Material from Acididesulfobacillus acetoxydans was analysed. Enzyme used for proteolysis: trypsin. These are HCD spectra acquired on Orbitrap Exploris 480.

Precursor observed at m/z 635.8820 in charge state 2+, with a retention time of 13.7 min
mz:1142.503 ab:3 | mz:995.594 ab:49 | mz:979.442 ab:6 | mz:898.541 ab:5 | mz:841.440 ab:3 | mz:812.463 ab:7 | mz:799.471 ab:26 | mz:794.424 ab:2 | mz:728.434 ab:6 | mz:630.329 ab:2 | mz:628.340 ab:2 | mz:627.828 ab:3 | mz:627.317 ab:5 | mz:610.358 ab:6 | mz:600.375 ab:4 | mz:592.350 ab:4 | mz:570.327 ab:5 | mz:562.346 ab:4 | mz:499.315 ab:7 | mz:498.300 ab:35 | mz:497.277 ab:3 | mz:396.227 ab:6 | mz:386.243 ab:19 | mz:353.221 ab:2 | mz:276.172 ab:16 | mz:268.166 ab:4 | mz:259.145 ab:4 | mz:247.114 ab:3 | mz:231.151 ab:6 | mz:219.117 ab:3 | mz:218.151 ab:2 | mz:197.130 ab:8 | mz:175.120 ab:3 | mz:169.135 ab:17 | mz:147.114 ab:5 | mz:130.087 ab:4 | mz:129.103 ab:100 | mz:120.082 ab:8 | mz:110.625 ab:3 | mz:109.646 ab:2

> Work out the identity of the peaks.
{"120.082": "F immonium", "129.103": "y1-H2O+", "130.087": "y1-NH3+", "147.114": "y1+", "169.135": "PV-CO internal", "197.130": "PV internal", "218.151": "y2+", "259.145": "b2-NH3+", "268.166": "PVA internal", "276.172": "b2+", "353.221": "LPAA internal", "386.243": "y4+", "396.227": "PVAQ internal", "497.277": "PVAQT internal", "498.300": "y10++", "562.346": "y11++", "600.375": "y6+", "610.358": "PVAQTL internal", "728.434": "y7+", "799.471": "y8+", "898.541": "y9+", "995.594": "y10+"}

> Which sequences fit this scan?
FKPVAQTLPAAK - very strong

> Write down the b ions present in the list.
b2.